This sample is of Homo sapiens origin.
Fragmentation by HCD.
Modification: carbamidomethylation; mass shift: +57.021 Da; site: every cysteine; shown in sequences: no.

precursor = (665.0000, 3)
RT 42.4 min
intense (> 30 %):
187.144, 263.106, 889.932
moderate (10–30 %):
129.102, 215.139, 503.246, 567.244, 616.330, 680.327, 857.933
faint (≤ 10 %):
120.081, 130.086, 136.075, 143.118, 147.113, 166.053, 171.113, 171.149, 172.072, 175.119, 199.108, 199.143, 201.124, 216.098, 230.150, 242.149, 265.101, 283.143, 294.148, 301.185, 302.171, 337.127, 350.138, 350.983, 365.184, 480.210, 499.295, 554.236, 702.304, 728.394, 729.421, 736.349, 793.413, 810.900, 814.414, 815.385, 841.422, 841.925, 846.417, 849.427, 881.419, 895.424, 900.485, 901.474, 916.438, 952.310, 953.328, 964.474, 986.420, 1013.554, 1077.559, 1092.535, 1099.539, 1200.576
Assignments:
a2 187.144
y17++ 889.932
y6 680.327
y17-CH4SO++ 857.933
b2 215.139
y5 567.244
y6-CH4SO 616.330
y1-H2O 129.102
y5-CH4SO 503.246
y9 964.474
y3 365.184
int IG-CO 143.118
y15++ 810.900
y17-NH3++ 881.419
y1 147.113
b12 1200.576
y7 793.413
b9 916.438
b17-H2O++ 13C 841.925
y2 294.148
y16++ 846.417
y4 480.210
y3-CH4SO 301.185
int IS 201.124
y1-NH3 130.086
b3 302.171
y16-CH4SO++ 814.414
y10 1077.559
b17-H2O++ 841.422
y2-CH4SO 230.150
int IG 171.113
int NG 172.072
Match: TISANGDKEIGNIISDAM[Oxidation]K - almost certain
PTMs: oxidation on M18; Intensity explained: 64%; Observed mass: 1991.978 Da; Residues whose order the peaks leave open: T1-I2, N5-E9, G11-N12